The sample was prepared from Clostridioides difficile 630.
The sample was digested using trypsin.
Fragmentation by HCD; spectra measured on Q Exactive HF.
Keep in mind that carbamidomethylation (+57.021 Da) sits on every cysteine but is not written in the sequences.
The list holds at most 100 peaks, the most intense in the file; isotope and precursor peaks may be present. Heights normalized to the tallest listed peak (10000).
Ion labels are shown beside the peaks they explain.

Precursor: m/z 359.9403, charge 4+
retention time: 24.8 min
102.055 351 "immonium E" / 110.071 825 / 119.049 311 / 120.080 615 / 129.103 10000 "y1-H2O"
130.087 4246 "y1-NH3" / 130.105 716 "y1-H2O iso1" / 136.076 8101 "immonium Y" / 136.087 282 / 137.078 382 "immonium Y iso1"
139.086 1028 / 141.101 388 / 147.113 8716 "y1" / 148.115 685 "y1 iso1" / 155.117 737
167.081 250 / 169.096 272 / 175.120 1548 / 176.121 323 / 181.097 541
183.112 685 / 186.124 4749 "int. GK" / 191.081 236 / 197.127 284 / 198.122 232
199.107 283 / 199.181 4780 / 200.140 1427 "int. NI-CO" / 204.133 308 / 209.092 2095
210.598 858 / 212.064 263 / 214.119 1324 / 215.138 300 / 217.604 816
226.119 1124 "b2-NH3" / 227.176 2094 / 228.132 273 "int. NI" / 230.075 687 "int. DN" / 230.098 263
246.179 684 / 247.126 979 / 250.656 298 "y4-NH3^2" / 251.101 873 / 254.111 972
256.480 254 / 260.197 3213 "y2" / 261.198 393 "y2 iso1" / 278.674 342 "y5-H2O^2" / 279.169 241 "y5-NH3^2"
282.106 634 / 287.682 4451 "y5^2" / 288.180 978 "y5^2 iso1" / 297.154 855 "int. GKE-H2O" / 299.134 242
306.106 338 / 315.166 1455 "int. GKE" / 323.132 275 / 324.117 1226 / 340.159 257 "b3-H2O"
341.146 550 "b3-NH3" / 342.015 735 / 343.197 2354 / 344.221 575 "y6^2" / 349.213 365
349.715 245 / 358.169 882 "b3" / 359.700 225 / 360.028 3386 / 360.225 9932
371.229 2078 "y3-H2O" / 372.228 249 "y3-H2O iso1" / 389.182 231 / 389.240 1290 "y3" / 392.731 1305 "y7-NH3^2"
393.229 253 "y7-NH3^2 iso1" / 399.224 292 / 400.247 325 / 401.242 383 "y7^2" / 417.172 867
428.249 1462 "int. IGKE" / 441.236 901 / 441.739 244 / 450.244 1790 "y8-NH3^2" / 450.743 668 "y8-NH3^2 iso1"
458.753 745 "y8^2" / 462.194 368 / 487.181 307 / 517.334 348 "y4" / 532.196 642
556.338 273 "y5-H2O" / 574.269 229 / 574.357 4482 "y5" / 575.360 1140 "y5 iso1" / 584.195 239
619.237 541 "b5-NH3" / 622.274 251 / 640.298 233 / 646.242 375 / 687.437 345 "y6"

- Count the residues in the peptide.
  12 residues long.

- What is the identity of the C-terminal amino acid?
  Lysine (K).

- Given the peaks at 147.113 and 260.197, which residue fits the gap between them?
  Gap: 113.084 | Match: leucine or isoleucine (L/I) | Residue mass: 113.084

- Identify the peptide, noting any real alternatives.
  NKDYDNIGKEIK (firm, 99%)

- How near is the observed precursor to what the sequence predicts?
  By calculation the m/z is 359.9400, which means an error of +1.0 ppm.

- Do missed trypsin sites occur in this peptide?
  Yes, 2; the enzyme did not cut after K2 and K9.

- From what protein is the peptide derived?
  Deoxyribose-phosphate aldolase (deoC, Q18C22), residues 99 to 110.